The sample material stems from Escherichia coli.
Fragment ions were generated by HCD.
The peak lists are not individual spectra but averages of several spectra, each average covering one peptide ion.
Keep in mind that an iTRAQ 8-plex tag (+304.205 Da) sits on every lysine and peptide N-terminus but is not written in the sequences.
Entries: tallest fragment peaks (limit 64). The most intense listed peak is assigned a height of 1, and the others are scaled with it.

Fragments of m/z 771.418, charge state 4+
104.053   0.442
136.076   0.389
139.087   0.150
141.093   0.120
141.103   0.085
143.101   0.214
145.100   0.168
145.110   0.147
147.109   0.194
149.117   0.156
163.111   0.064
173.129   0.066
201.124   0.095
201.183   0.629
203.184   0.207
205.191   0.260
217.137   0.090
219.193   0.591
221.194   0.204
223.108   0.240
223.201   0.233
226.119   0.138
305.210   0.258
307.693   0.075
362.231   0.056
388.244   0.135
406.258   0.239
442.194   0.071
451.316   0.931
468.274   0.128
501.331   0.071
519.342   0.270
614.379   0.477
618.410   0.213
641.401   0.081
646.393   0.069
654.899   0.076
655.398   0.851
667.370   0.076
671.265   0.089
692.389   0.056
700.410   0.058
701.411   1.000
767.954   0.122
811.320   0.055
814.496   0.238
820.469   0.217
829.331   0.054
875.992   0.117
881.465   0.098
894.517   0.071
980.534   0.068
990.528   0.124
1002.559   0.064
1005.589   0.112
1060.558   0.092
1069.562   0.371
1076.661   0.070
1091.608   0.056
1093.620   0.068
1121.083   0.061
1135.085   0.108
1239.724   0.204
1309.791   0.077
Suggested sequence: TIVSDGKPQTDNDTGMISYK
Confidence: confident, 99%
Monoisotopic mass: 3081.6420 Da | Matched intensity: 58% | Source protein: Uncharacterized lipoprotein YgdI (ygdI, P65292) | Position in protein: 34-53
Assignments: 701.411 (y3), 451.316 (y1), 655.398 (b7++), 614.379 (y2), 104.053 (imm. M), 136.076 (imm. Y), 1069.562 (b15++), 519.342 (b2), 305.210 (cleaved tag), 406.258 (b1), 814.496 (y4), 820.469 (b5), 618.410 (b3), 226.119 (int. PQ), 990.528 (b13++), 767.954 (b9++), 875.992 (b11++), 1135.085 (b16++), 201.124 (int. IS), 1060.558 (b15-H2O++), 671.265 (int. PQTDND), 1309.791 (b7), 307.693 (y2++), 501.331 (b2-H2O), 442.194 (int. PQTD), 646.393 (b7-H2O++), 173.129 (int. IS-CO), 1002.559 (y6), 692.389 (int. SDGK)